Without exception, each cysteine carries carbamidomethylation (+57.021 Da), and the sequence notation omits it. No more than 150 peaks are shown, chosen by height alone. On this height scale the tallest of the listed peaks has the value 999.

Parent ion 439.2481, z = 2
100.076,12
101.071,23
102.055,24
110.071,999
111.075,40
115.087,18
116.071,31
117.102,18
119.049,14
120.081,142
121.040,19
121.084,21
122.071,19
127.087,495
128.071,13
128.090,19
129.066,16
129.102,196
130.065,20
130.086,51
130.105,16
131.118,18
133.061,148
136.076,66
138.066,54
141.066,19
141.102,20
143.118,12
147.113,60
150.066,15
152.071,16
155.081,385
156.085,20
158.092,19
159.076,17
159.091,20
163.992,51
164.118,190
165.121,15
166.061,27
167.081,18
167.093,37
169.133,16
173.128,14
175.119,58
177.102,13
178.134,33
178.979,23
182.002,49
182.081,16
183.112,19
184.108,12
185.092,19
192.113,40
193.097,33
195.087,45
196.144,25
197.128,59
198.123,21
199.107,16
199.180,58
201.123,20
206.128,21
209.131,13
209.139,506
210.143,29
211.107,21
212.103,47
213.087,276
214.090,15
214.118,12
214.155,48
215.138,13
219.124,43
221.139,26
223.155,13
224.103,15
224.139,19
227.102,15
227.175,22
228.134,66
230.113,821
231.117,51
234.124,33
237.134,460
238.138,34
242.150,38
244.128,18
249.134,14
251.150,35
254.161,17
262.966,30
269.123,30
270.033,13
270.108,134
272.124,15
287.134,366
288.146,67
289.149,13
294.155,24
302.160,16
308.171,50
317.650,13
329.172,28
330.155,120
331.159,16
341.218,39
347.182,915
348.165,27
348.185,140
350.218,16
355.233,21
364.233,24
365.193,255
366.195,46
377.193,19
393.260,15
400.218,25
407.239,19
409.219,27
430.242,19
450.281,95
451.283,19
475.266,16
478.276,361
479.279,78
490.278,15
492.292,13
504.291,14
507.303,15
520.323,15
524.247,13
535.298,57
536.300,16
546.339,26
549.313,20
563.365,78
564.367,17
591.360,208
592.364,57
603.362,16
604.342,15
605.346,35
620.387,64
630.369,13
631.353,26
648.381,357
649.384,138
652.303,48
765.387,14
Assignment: HVQLLGPN
Reliability: very high, 99%
Modifications: none | Formula: C39H64N12O11 | Calculated monoisotopic mass: 876.4818 Da | Precursor mass error: -0.1 ppm | Explained intensity: 73% | Cleavages seen: 6 of 7 | Neutral mass: 876.482 Da | Stretches of unproven order: H1-V2
Labelled peaks: 101.07 immonium Q, 110.07 immonium H, 111.08 immonium H iso1, 127.09 int. GP-CO, 128.09 int. GP-CO iso1, 133.06 y1, 155.08 int. GP, 156.09 int. GP iso1, 199.18 int. LL-CO, 209.14 a2, 210.14 a2 iso1, 212.10 y2-H2O, 213.09 y2-NH3, 214.09 y2-NH3 iso1, 214.16 int. QL-CO, 219.12 b2-H2O, 227.18 int. LL, 228.13 int. VQ, 230.11 y2, 231.12 y2 iso1, 237.13 b2, 238.14 b2 iso1, 242.15 int. QL, 269.12 y3-H2O, 270.11 y3-NH3, 287.13 y3, 341.22 int. VQL, 347.18 b3-H2O, 348.17 b3-NH3, 348.19 b3-H2O iso1, 355.23 int. QLL, 365.19 b3, 366.20 b3 iso1, 400.22 y4, 430.24 parent-H2O^2+, 450.28 a4, 451.28 a4 iso1, 478.28 b4, 479.28 b4 iso1, 563.37 a5, 564.37 a5 iso1, 591.36 b5, 592.36 b5 iso1, 620.39 a6, 630.37 b6-H2O, 631.35 b6-NH3, 648.38 b6, 649.38 b6 iso1

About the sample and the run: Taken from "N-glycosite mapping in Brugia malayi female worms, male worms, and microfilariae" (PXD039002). Taxon: Brugia malayi. Worm lysis in SDS/DTT, FASP trypsin digestion, optional Fbs1-GYR N-glycopeptide enrichment, PNGase F deglycosylation in 18O water; nanoLC C18 (Aurora 25 cm) 180 min gradient, Q Exactive, top-10 stepped-energy HCD, technical triplicates. Sample conditions: material: microfilariae; time: microfilariae; treatment: PNGase F deglycosylation in 18O water; extract: total tryptic peptides (no enrichment). The protein sample was treated with trypsin for digestion. Spectra from Q Exactive, fragmentation method HCD.